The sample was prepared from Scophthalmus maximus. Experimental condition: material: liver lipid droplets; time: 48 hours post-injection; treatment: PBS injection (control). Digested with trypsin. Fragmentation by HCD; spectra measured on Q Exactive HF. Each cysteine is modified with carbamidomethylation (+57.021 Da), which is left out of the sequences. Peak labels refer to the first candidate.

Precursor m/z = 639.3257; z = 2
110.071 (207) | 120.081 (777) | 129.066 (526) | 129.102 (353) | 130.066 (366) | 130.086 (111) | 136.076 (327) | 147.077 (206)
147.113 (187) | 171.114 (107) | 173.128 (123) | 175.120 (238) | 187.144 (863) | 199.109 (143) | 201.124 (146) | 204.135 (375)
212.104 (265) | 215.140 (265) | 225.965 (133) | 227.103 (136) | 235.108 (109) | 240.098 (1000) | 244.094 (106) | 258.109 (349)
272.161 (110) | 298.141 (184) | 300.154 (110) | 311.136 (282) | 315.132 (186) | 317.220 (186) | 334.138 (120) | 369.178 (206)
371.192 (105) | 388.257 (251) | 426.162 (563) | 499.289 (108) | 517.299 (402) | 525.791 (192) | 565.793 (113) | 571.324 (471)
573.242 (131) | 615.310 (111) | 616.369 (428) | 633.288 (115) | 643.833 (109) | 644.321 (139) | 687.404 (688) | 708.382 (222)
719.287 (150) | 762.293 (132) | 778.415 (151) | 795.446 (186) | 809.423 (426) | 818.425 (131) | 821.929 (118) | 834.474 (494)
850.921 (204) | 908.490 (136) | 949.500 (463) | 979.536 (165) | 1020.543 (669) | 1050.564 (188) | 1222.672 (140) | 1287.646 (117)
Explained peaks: 147.11 = y1; 204.14 = y2; 317.22 = y3; 388.26 = y4; 517.30 = y5; 616.37 = y6; 687.40 = y7; 834.47 = y8; 949.50 = y9; 1020.54 = y10; 258.11 = b2; 129.10 = y1-H2O; 130.09 = y1-NH3; 499.29 = y5-H2O; 565.79 = y11-H2O^2+; 240.10 = b2-H2O; 311.14 = b3-H2O; 426.16 = b4-H2O; 171.11 = int AV; 300.15 = int AVE; 315.13 = int QAD; 334.14 = int ADF; 371.19 = int AVEA; 120.08 = immonium F
Top candidate: EQADFAVEALGK
Confidence in the match: 0.99
PTMs: none
Molecular formula: C56H88N14O20
Calculated mass: 1276.6299 Da
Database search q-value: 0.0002
Observed mass: 1276.637 Da
Stretches of unproven order: E1-Q2